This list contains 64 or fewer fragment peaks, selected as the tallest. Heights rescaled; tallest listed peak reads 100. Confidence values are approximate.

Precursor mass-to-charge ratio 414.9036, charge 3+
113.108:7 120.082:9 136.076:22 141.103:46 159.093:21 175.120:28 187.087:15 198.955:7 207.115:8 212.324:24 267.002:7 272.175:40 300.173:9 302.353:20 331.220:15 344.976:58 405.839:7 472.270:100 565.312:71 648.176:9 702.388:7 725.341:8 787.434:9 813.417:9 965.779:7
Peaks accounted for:
| m/z | ion |
|---|---|
| 175.120 | y1 +R |
| 331.220 | y2 +R |
| 702.388 | y5 +ELE |
| 472.270 | y7++ +IQ |
| 565.312 | y8++ +W |
| 300.173 | b2 +LW |
| 813.417 | y6-NH3 |
| 272.175 | a2 |
| 159.093 | imm W |
Sequence: LWIQELERR
Reliability: 0.99
Could also be: none in contention
Modified residues: none
Theoretical neutral mass: 1241.6881 Da
Matched intensity: 53%
Protein match: Respiratory supercomplex factor 1, mitochondrial (RCF1, Q03713)
Residues: 109-117
Precursor neutral mass: 1241.689 Da
Order taken from the database: I3-Q4, E5-E7

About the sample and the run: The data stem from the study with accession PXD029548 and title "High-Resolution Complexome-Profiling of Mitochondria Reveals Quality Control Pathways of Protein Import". The sample was prepared from Saccharomyces cerevisiae. Conditions of this sample: material: isolated mitochondria; extract: digitonin-solubilised protein complexes, blue native gel slice; fraction: gel slice 113. Enzyme used for proteolysis: trypsin. The experiment used Orbitrap Exploris 480 as its mass spectrometer.